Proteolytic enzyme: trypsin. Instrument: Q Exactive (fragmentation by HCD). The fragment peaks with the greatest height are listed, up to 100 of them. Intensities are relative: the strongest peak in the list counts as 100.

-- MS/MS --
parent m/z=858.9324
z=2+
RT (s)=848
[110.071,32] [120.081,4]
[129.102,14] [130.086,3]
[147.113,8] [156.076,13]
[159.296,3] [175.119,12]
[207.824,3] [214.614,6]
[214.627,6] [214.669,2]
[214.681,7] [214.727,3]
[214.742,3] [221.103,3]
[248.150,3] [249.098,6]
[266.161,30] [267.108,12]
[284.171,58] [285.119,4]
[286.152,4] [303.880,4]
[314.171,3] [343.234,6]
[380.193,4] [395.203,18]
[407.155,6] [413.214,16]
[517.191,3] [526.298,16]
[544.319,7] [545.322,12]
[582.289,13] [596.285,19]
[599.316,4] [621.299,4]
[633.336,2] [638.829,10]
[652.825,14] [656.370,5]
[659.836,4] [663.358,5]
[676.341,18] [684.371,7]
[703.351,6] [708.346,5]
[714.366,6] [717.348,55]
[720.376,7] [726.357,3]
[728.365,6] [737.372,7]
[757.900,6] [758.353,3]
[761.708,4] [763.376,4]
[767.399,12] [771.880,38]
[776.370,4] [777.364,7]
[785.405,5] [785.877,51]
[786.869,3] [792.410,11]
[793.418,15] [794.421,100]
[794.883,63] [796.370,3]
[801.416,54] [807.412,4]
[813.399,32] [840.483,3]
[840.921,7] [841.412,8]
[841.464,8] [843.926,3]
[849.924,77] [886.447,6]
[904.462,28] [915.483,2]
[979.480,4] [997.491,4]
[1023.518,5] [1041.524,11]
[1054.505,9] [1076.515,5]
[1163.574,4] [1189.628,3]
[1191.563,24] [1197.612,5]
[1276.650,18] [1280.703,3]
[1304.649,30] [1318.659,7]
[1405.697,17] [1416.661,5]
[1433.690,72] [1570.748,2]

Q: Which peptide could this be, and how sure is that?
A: DSFGIRHPSGHLEHK
Confidence: firm, 99%
Lower-ranked matches: n/a

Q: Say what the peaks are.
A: 147.11 y1 | 284.17 y2 | 413.21 y3 | 526.30 y4 | 663.36 y5 | 720.38 y6 | 807.41 y7 | 904.46 y8 | 1041.52 y9 | 1197.61 y10 | 599.32 y10²⁺ | 684.37 y12²⁺ | 757.90 y13²⁺ | 801.42 y14²⁺ | 407.16 b4 | 676.34 b6 | 813.40 b7 | 997.49 b9 | 1054.51 b10 | 1191.56 b11 | 596.29 b11²⁺ | 1304.65 b12 | 652.83 b12²⁺ | 1433.69 b13 | 717.35 b13²⁺ | 1570.75 b14 | 785.88 b14²⁺ | 129.10 y1-H2O | 130.09 y1-NH3 | 266.16 y2-H2O | 395.20 y3-H2O | 703.35 y6-NH3 | 886.45 y8-H2O | 1023.52 y9-H2O | 792.41 y14-H2O²⁺ | 796.37 b7-NH3 | 979.48 b9-H2O | 1416.66 b13-NH3 | 708.35 b13-H2O²⁺ | 777.36 b14-NH3²⁺ | 785.41 a7 | 1163.57 a11 | 1276.65 a12 | 1405.70 a13 | 849.92 parent-H2O²⁺ | 249.10 int. EH-H2O | 267.11 int. EH | 380.19 int. HLE | 621.30 int. PSGHLE | 110.07 Imm-H | 120.08 Imm-F

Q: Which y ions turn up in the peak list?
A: y1, y2, y3, y4, y5, y6, y7, y8, y9, y10, y12, y13 and y14.